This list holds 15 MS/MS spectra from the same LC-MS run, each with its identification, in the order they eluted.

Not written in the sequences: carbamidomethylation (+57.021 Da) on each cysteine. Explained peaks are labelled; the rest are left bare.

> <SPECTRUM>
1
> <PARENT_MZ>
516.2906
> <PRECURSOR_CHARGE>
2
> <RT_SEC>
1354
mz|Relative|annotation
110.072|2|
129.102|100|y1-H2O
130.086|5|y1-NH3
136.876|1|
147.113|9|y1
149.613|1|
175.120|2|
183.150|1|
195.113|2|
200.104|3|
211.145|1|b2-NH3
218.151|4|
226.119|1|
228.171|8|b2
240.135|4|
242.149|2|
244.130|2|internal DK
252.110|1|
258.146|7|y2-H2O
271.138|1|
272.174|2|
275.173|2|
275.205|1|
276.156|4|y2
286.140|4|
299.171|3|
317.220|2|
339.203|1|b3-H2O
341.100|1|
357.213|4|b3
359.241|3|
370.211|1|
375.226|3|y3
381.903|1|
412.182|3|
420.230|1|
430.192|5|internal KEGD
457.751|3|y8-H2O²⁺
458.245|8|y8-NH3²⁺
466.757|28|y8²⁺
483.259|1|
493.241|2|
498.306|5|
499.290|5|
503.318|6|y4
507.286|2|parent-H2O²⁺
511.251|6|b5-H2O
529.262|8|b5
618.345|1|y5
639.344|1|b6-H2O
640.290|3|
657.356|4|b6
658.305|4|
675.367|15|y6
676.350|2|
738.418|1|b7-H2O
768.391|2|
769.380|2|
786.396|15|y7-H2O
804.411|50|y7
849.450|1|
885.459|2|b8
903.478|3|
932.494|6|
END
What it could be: {"VKEGDKVEK": 0.99}
Calculated monoisotopic mass: 1030.5659 Da; Order not fixed by the main ion series: none

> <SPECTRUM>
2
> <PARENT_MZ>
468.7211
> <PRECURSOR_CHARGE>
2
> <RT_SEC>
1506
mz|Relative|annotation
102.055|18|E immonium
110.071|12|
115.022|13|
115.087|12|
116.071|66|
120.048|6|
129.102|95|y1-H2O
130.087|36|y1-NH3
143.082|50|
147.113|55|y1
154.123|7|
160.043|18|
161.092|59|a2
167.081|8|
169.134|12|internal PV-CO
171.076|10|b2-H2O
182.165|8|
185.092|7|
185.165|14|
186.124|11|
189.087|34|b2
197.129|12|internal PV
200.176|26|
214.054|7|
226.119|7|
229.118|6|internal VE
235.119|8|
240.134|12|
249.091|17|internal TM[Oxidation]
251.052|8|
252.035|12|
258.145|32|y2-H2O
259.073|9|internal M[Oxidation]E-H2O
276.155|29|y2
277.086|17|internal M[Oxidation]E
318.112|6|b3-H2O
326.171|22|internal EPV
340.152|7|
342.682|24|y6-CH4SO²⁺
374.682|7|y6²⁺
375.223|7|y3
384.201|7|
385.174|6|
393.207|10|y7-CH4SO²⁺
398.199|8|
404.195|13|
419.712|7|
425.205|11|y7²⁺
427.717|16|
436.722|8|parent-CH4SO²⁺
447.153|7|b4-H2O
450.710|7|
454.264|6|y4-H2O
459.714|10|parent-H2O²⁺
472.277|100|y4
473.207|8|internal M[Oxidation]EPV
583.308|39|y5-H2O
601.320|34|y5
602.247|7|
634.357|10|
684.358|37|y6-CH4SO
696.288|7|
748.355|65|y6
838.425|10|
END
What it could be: {"STM[Oxidation]EPVEK": 0.99}
Calculated monoisotopic mass: 935.4270 Da; Order not fixed by the main ion series: none

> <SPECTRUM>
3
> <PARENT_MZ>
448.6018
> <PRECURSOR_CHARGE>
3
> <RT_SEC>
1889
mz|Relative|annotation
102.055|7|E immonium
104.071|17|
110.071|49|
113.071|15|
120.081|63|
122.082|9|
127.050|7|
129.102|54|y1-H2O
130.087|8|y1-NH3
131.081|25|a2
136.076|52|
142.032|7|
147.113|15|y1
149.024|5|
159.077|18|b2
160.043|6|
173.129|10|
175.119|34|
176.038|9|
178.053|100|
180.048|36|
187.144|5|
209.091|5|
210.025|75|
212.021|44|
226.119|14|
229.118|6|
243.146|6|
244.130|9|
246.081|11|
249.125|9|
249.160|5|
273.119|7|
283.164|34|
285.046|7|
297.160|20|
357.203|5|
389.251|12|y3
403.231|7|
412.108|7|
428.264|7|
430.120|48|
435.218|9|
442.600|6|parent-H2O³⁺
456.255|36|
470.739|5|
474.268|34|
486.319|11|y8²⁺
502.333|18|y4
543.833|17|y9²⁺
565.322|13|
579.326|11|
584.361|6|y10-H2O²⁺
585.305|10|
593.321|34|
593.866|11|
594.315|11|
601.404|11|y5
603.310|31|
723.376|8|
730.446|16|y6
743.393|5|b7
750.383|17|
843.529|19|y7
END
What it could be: {"GTVDKLEVINKK": 0.99}
Calculated monoisotopic mass: 1342.7820 Da; Order not fixed by the main ion series: G1-T2, N10-K11

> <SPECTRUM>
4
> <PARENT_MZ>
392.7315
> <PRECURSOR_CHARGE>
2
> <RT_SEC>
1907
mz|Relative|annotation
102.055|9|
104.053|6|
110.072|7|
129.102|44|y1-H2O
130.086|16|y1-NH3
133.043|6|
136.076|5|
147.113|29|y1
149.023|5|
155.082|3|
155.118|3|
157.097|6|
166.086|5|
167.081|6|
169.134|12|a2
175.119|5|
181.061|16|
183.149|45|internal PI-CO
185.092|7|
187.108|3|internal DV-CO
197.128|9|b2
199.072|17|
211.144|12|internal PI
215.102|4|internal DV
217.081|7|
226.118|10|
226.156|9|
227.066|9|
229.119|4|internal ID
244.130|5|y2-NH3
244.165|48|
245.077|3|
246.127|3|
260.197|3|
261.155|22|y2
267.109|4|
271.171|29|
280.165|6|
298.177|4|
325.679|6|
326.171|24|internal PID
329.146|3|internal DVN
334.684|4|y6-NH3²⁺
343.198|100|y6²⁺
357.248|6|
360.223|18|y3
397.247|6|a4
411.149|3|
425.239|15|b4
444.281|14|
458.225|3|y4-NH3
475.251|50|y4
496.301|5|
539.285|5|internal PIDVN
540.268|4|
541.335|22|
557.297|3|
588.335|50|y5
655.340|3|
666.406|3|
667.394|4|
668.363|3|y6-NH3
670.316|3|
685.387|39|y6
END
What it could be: {"VPIDVNK": 0.99}
Calculated monoisotopic mass: 783.4491 Da; Order not fixed by the main ion series: none

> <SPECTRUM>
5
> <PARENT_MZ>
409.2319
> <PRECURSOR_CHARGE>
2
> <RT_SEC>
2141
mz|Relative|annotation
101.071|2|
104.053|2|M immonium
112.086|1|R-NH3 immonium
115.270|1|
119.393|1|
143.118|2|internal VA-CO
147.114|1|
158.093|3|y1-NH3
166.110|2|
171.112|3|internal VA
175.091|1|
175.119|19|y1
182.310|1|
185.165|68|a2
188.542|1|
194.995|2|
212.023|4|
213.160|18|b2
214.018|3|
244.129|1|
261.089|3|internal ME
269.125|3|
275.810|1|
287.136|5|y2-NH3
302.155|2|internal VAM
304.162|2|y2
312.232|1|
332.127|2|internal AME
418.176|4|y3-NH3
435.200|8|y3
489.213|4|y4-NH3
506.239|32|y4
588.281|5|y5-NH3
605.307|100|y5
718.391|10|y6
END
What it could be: {"VIVAMER": 0.99}
Calculated monoisotopic mass: 816.4528 Da; Order not fixed by the main ion series: none

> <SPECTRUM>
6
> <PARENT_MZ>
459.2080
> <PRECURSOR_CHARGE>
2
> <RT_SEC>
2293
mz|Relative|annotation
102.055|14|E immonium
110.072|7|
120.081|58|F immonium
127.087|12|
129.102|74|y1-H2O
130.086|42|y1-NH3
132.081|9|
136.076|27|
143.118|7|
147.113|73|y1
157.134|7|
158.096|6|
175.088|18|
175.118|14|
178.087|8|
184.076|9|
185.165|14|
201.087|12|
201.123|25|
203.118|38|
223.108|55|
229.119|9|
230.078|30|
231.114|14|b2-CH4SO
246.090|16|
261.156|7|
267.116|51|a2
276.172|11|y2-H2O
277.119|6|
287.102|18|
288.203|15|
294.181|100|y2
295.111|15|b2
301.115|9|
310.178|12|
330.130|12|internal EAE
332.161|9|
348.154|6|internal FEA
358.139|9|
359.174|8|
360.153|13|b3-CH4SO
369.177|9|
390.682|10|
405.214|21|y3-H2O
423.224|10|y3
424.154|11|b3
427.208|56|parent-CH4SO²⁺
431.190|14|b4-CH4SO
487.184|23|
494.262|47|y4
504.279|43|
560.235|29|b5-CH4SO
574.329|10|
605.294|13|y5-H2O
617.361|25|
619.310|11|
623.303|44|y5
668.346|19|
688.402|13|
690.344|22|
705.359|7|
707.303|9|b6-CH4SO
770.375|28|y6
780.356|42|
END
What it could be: {"M[Oxidation]FEAEFK": 0.99}
Calculated monoisotopic mass: 916.4001 Da; Order not fixed by the main ion series: none
Likely interfering peptide: DNAISELR (2+, m/z 459.24): y1 at 175.118 | b2 at 230.078 | y2 at 288.203 | b3 at 301.115 | y4 at 504.279 | y5 at 617.361 | y6 at 688.402

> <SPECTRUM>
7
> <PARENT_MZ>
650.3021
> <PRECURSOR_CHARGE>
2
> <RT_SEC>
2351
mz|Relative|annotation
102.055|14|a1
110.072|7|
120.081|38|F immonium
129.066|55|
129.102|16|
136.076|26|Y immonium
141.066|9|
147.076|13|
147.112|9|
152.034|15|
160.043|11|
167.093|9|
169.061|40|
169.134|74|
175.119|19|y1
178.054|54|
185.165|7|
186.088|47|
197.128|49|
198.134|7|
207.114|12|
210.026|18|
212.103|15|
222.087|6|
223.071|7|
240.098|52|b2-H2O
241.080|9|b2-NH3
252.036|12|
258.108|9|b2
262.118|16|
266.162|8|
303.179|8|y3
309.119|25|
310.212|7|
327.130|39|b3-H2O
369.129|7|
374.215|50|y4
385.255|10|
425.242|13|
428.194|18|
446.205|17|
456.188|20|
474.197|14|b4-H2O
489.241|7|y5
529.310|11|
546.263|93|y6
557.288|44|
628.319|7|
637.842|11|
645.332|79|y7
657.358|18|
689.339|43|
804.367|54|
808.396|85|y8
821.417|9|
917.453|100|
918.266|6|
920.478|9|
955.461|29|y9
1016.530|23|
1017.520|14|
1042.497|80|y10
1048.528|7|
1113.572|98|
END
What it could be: {"EQSFYVGDAAGR": 0.99}
Calculated monoisotopic mass: 1298.5891 Da; Order not fixed by the main ion series: E1-Q2, A10-G11
Likely interfering peptide: GQPVLDCGSPIR (2+, m/z 649.83): b2 at 186.088 | y3 at 385.255 | y5 at 529.310 | y6 at 689.339 | y7 at 804.367 | y8 at 917.453 | y10 at 1113.572

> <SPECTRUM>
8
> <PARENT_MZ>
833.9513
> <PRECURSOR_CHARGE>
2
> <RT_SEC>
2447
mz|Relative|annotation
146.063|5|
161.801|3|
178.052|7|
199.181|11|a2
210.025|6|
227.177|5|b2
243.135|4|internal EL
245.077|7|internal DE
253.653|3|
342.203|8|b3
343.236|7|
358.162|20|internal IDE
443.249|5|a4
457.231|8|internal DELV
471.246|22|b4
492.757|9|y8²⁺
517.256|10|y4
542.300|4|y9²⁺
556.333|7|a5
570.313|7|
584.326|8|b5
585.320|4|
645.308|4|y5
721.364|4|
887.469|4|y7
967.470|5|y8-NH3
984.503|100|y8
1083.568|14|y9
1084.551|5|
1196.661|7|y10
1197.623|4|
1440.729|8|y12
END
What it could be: {"LIDELVPNKQPNMR": 0.99}
Calculated monoisotopic mass: 1665.8872 Da; Order not fixed by the main ion series: N8-K9, P11-R14

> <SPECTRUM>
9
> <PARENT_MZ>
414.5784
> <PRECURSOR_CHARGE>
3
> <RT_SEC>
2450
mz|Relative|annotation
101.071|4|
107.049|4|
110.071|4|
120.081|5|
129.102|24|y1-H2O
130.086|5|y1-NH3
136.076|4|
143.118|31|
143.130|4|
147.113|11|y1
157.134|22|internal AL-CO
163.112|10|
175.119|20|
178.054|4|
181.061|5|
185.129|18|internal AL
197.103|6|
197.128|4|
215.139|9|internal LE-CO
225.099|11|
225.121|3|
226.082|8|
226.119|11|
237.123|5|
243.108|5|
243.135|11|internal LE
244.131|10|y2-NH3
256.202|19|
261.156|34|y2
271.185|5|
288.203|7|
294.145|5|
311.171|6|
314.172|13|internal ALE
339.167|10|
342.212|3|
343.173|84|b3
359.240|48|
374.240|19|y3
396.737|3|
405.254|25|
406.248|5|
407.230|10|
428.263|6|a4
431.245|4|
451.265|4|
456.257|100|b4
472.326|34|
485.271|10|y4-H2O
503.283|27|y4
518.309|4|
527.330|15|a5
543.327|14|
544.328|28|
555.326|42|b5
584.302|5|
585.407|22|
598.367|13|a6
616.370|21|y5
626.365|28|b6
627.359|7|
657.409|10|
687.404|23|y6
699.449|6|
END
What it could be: {"RADLVALEINK": 0.99}
Calculated monoisotopic mass: 1240.7139 Da; Order not fixed by the main ion series: R1-D3
Likely interfering peptide: QNLIALR (2+, m/z 414.26): y1 at 175.119 | b2 at 243.108 | y2 at 288.203 | y3 at 359.240 | y4 at 472.326 | y5 at 585.407 | y6 at 699.449

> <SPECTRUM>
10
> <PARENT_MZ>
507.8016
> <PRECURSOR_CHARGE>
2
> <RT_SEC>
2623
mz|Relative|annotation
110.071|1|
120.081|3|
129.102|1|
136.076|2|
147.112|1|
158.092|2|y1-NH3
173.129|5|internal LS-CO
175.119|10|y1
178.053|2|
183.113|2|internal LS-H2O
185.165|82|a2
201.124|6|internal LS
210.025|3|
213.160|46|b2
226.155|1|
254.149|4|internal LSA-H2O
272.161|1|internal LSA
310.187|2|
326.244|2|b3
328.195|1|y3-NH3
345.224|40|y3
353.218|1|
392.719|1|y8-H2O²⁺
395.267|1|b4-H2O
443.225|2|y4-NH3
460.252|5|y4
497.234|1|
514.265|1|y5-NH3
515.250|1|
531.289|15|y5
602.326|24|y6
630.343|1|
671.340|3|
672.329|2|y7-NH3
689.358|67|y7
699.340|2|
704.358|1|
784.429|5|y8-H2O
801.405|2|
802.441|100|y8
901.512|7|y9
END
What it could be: {"LVLSAADGLR": 0.99}
Calculated monoisotopic mass: 1013.5869 Da; Order not fixed by the main ion series: G8-L9

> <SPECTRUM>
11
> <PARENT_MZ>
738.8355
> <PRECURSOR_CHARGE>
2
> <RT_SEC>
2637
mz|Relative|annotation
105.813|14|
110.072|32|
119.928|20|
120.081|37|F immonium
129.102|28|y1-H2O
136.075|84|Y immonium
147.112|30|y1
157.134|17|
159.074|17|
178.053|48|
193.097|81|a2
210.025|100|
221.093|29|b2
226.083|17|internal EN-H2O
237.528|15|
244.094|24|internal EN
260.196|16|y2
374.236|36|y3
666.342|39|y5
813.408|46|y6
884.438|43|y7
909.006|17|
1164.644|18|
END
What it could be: {"GYENEAFYENIK": 0.99}
Calculated monoisotopic mass: 1475.6569 Da; Order not fixed by the main ion series: G1-Y2, E3-E5, Y8-E9

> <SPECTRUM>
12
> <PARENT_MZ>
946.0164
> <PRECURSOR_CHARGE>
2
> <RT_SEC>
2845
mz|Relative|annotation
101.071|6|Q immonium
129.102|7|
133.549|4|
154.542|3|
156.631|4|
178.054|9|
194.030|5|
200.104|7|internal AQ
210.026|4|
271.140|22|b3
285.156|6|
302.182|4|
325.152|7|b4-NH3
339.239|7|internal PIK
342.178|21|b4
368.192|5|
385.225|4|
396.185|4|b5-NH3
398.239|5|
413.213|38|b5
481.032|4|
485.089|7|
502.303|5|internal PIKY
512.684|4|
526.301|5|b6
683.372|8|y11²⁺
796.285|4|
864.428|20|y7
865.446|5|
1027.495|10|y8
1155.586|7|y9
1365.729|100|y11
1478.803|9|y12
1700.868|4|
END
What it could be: {"AAQAAIPIKYPANYRPF": 0.90}
Calculated monoisotopic mass: 1890.0152 Da; Order not fixed by the main ion series: A1-Q3, P7-I8, P11-F17

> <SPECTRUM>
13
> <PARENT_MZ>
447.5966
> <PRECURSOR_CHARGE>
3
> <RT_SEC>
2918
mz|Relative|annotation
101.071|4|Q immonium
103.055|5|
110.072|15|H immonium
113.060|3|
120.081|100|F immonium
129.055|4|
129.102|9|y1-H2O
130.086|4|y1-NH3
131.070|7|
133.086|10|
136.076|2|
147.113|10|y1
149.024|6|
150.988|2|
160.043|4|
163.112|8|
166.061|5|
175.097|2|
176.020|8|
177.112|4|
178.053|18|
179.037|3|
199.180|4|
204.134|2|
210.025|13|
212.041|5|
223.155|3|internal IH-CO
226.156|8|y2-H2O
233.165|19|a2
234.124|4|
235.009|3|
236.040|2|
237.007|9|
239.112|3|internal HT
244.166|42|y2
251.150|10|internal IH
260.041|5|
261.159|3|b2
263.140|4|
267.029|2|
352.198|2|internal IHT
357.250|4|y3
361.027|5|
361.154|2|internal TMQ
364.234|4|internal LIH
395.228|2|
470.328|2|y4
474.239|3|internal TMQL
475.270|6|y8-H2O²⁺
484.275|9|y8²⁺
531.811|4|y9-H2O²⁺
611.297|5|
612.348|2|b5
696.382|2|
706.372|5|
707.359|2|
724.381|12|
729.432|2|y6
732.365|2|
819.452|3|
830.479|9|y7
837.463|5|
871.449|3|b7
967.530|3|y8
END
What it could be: {"FLIHTMQLLPK": 0.99}
Calculated monoisotopic mass: 1339.7686 Da; Order not fixed by the main ion series: F1-L2, M6-Q7

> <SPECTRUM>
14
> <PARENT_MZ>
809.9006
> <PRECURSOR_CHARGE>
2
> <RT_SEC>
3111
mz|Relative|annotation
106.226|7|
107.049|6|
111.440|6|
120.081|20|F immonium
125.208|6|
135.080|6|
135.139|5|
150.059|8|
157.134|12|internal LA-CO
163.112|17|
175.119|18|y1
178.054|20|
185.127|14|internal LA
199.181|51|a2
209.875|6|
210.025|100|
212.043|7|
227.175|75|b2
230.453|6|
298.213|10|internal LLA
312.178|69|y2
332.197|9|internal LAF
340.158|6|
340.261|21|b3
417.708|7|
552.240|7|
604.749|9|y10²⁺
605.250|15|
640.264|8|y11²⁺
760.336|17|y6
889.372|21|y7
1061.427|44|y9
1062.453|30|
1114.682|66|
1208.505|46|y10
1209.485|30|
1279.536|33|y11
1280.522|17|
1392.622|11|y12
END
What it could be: {"LLLAFGDEGFEDHR": 0.99}
Calculated monoisotopic mass: 1617.7787 Da; Order not fixed by the main ion series: G6-D7, G9-D12

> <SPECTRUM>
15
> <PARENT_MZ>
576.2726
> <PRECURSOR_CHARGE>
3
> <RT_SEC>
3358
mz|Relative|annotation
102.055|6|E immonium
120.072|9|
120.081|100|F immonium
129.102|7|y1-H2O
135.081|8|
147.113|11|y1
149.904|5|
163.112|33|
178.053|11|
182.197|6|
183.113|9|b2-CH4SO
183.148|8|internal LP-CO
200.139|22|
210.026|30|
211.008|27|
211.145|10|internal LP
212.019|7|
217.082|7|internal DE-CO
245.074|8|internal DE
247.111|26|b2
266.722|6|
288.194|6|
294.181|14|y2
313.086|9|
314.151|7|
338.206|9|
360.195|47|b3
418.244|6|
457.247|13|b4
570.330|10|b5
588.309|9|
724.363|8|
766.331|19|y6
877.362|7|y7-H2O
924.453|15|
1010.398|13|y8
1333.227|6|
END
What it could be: {"M[Oxidation]VLPIFDEDDNQFK": 0.99}
Calculated monoisotopic mass: 1725.7920 Da; Order not fixed by the main ion series: M1-V2, D7-E8, D9-Q12

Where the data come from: The peptides result from digestion with trypsin. How were the spectra acquired? On Q Exactive, using HCD.